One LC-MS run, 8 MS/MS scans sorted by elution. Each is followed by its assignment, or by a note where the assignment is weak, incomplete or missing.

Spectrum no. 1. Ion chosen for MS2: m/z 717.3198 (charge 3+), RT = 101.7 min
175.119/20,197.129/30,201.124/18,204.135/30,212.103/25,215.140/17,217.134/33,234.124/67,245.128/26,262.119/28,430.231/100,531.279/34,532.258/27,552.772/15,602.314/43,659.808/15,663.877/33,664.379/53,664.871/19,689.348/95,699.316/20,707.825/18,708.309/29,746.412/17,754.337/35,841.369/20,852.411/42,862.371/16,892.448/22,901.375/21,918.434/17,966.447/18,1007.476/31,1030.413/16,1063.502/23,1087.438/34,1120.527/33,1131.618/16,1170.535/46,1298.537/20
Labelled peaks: -
Sequence: unidentified

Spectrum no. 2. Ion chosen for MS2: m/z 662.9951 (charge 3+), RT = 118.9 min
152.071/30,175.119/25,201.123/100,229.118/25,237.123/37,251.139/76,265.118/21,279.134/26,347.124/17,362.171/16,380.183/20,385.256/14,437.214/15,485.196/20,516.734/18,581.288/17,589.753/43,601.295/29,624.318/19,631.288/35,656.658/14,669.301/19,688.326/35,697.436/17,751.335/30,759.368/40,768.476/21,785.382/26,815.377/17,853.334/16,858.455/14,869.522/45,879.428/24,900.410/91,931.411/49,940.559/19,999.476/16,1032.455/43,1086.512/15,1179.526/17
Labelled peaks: 201.123 = a2; 229.118 = b2; 581.288 = y5; 601.295 = b11++; 624.318 = y17+++; 656.658 = precursor-H2O+++; 751.335 = y14++; 785.382 = y7; 815.377 = y15++; 879.428 = y16++; 900.410 = y8; 999.476 = y9; 1086.512 = y10
Sequence: DLKKPGTC[Carbamidomethyl]SVN[Deamidated]GFFGTEK picked at isotope +1
Posterior probability: 0.55
Other contenders: another sequence or form (0.45)

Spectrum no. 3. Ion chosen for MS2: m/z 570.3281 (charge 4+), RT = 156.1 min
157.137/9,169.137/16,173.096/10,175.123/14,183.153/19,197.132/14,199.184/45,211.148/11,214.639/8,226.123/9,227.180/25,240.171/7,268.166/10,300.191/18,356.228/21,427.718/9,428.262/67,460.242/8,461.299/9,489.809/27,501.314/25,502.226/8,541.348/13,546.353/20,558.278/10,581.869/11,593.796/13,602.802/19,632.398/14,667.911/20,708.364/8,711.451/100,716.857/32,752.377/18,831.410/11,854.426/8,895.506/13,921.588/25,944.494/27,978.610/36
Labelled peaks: 268.166 = internal IGP; 356.228 = y6++; 461.299 = y8++; 489.809 = y9++; 501.314 = y4; 546.353 = y10++; 581.869 = y11++; 632.398 = y12++; 667.911 = y13++; 711.451 = y6; 854.426 = b8-H2O; 921.588 = y8; 978.610 = y9
Sequence: IIETADQTAATAIGPIPLPTKR picked at isotope +1
Posterior probability: 0.90
Other contenders: -
Molecular formula: C101H173N27O32
Bond coverage: 8 of 21
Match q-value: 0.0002

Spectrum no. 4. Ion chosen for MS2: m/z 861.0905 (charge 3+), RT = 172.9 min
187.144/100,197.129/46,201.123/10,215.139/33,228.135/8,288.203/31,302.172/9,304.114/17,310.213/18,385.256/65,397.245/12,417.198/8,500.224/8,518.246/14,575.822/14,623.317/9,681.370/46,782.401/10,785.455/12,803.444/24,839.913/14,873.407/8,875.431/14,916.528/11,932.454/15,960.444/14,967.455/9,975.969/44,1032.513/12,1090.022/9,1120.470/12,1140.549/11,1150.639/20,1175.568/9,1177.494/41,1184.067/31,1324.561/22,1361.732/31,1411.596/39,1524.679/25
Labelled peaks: 187.144 = a2; 197.129 = b2-H2O; 201.123 = internal IS; 215.139 = b2; 288.203 = y2; 302.172 = b3; 304.114 = internal STD; 385.256 = y3; 417.198 = internal ISTD; 518.246 = b5; 575.822 = y9++; 681.370 = y11++; 782.401 = y13++; 803.444 = y6; 839.913 = y14++; 875.431 = y15++; 916.528 = y7; 932.454 = y16++; 967.455 = y17-NH3++; 975.969 = y17++; 1032.513 = y18++; 1090.022 = y19++; 1140.549 = y20++; 1150.639 = y9; 1184.067 = y21++; 1361.732 = y11
Sequence: TISTDISNADSDPNPHIW[Trp->Kynurenin]LDPIR
Posterior probability: 0.85
Other contenders: another sequence or form (0.15)
Molecular formula: C111H173N31O40
Mass error: +1.6 ppm
Bond coverage: 15 of 22

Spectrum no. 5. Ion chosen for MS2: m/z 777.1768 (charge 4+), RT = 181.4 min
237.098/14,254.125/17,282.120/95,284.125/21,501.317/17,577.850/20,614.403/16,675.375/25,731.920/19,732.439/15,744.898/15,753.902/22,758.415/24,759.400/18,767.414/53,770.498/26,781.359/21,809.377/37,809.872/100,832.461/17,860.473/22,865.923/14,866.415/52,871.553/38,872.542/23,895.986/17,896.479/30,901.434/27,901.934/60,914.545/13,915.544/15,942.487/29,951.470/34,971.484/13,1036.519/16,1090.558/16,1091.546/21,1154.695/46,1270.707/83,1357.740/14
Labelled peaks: 284.125 = b2-H2O; 501.317 = y4; 577.850 = y11++; 614.403 = y5; 759.400 = b15-NH3++; 770.498 = y7; 832.461 = b16++; 871.553 = y8; 896.479 = b18++; 1154.695 = y11
Sequence: DK[Carboxymethyl]PVSLKPAVDAALAEGAC[Carbamidomethyl]PSVTGVLVVQR
Posterior probability: 0.20
Other contenders: DKPVSLK[Carboxymethyl]PAVDAALAEGAC[Carbamidomethyl]PSVTGVLVVQR (0.15); another sequence or form (0.65)

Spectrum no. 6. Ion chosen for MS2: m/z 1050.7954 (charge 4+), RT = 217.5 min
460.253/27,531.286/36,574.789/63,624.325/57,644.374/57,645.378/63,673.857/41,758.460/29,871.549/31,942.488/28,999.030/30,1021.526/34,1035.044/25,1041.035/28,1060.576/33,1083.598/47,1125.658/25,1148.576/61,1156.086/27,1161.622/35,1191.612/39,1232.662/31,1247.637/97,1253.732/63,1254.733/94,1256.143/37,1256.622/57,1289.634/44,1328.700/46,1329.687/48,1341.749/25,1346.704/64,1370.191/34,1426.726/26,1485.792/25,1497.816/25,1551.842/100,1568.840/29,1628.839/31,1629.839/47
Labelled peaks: 574.789 = b11++; 624.325 = b12++; 673.857 = b13++; 942.488 = y18++; 999.030 = y19++; 1083.598 = y9; 1148.576 = b11; 1156.086 = y22++; 1191.612 = y23++; 1247.637 = b12; 1256.143 = y24++; 1328.700 = y12; 1329.687 = b13-NH3; 1346.704 = b13; 1370.191 = y26++; 1426.726 = y27++
Sequence: VINELDGHAQAVVIDIEADQAIAEQAGVSGTPTVQLFHNK picked at isotope +2
Posterior probability: 0.90
Other contenders: -
Molecular formula: C183H293N51O62
Bond coverage: 11 of 39
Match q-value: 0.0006

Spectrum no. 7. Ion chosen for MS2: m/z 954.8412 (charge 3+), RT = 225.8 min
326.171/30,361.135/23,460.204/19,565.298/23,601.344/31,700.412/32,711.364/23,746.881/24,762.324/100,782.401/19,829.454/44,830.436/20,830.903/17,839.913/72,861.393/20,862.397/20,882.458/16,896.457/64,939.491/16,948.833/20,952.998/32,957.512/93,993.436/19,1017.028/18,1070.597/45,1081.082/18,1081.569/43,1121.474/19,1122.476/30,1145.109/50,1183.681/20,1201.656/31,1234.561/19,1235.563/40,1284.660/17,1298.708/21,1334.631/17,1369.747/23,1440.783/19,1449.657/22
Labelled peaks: 361.135 = b4; 460.204 = b5; 601.344 = y6; 700.412 = y7; 711.364 = b14++; 746.881 = b15++; 782.401 = b16++; 829.454 = y8; 830.903 = b17-H2O++; 839.913 = b17++; 896.457 = b18++; 948.833 = precursor-NH3+++; 952.998 = b19++; 957.512 = y9; 1017.028 = b20++; 1070.597 = y10; 1081.082 = y20++; 1145.109 = y22++; 1183.681 = y11; 1201.656 = y23++; 1284.660 = b13; 1298.708 = y12; 1369.747 = y13; 1440.783 = y14
Sequence: SSGEVLGAHIYGLHAADLIQEVANAVAR picked at isotope +1
Posterior probability: 0.99
Other contenders: -
Molecular formula: C125H201N37O40
Bond coverage: 14 of 27
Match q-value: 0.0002

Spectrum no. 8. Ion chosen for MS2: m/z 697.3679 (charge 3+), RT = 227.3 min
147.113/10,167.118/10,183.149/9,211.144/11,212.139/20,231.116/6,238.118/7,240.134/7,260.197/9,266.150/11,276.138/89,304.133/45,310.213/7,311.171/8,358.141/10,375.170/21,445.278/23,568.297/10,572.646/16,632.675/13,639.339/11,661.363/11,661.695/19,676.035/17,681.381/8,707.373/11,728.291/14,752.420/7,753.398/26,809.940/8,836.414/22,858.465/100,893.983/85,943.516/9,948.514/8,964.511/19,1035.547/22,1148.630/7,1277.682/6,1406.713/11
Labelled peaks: 147.113 = y1; 183.149 = internal PI-CO; 211.144 = internal PI; 240.134 = b2-CH4SO; 260.197 = y2; 276.138 = a2; 304.133 = b2; 310.213 = internal PIV; 311.171 = b3-CH4SO; 375.170 = b3; 445.278 = y4; 568.297 = internal PIVEE; 572.646 = y15+++; 639.339 = y11++; 676.035 = precursor-CH4SO+++; 681.381 = internal PIVEEI; 707.373 = y6; 753.398 = y13++; 809.940 = y14++; 836.414 = y7; 858.465 = y15++; 893.983 = y16++; 943.516 = y17++; 964.511 = y8; 1035.547 = y9; 1148.630 = y10; 1277.682 = y11; 1406.713 = y12
Sequence: [Carbamidomethyl]-M[Oxidation]VAPIVEEIAKEFDGQIK
Posterior probability: 0.90
Other contenders: -
Molecular formula: C93H152N22O30S
Mass error: +2.5 ppm
Bond coverage: 15 of 17
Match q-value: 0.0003

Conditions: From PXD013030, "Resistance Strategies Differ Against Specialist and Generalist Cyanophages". Sample details: organism: Synechococcus; treatment: cyanophage infection. The proteins underwent trypsin digestion. Fragment spectra were generated by HCD and measured on Q Exactive.